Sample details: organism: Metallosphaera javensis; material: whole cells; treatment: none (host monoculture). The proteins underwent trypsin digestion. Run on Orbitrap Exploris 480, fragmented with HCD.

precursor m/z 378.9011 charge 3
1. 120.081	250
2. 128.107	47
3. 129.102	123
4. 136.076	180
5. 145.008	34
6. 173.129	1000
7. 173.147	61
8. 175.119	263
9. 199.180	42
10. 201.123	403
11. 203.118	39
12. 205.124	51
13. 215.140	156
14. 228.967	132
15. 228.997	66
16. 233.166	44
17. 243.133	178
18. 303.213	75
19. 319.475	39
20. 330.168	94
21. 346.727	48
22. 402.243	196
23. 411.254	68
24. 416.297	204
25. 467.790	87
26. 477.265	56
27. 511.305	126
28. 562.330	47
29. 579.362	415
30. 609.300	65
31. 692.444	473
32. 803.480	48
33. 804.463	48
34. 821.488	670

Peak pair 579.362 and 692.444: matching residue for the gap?
They sit 113.082 apart, and that matches leucine or isoleucine (L/I) (residue mass 113.084).

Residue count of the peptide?
It contains 9 residues.

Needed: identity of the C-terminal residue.
R = arginine.

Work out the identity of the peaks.
175.119 y1 +R, 303.213 y2 +K, 416.297 y3 +L, 579.362 y4 +Y, 692.444 y5 +L, 346.727 y5(2+), 821.488 y6 +E, 467.790 y7(2+) +L, 511.305 y8(2+) +S, 201.123 b2 +IS, 562.330 y4-17, 803.480 y6-18, 804.463 y6-17, 402.243 y6-18(2+), 173.129 a2, 215.140 internal LE-28, 243.133 internal LE, 330.168 internal SLE, 136.076 Y immonium

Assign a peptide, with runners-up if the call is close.
ISLELYLKR, very high, 99%

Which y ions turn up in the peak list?
y1, y2, y3, y4, y5, y6, y7 and y8.

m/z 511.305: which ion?
The signal at m/z 511.305 is annotated y8(2+): the last 8 residues (SLELYLKR), charge 2+.

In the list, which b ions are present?
b2.

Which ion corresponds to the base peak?
It is a2 at m/z 173.129: the first 2 residues (IS), charge 1+, minus CO.